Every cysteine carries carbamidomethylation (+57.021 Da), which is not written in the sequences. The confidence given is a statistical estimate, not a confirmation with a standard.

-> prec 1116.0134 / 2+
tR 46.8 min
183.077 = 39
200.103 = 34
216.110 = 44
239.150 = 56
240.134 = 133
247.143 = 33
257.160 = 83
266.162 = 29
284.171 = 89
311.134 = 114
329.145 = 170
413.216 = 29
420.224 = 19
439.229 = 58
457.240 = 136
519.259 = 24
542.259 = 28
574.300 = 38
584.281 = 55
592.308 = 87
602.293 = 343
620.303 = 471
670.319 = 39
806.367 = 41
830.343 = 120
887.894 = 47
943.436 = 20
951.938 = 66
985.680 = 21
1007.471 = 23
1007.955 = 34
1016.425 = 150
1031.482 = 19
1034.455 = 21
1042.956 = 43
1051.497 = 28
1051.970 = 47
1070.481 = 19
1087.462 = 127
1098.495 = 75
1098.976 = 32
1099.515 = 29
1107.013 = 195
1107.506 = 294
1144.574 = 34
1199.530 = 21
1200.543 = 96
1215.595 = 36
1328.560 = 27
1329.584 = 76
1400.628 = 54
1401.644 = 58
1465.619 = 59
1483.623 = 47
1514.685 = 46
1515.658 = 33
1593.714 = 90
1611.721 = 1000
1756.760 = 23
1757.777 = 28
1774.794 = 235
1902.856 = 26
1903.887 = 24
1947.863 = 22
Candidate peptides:
1. EAQKYPNAELAWCQEEHK (prob. 99%)
Mods: only the fixed ones | Formula: C97H143N27O32S | Theoretical neutral mass: 2230.0113 Da | Precursor error: +0.4 ppm | Explained intensity: 84% | Bonds covered: 16 of 17 | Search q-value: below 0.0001 | Measured neutral mass: 2230.012 Da | Order not shown by the fragments: A2-Q3
Annotated peaks: 183.077 is b2-18, 200.103 is int(AQ), 257.160 is int(QK), 266.162 is y2-18, 284.171 is y2, 311.134 is b3-18, 329.145 is b3, 413.216 is y3, 420.224 is int(QKY), 439.229 is b4-18, 457.240 is b4, 542.259 is y4, 592.308 is a5, 602.293 is b5-18, 620.303 is b5, 670.319 is y5, 806.367 is y13^2, 830.343 is y6, 887.894 is y14^2, 943.436 is y15-17^2, 951.938 is y15^2, 1007.471 is y16-17^2, 1016.425 is y7, 1031.482 is b9, 1034.455 is b17-17^2, 1042.956 is b17^2, 1051.497 is y17^2, 1087.462 is y8, 1107.013 is precursor-18^2, 1107.506 is precursor-17^2, 1144.574 is b10, 1200.543 is y9, 1215.595 is b11, 1329.584 is y10, 1400.628 is y11, 1514.685 is y12, 1593.714 is y13-18, 1611.721 is y13, 1756.760 is y14-18, 1757.777 is y14-17, 1774.794 is y14, 1902.856 is y15, 1947.863 is b16

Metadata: The sample was prepared from Mus musculus. Proteins were cut into peptides with trypsin. These are HCD spectra.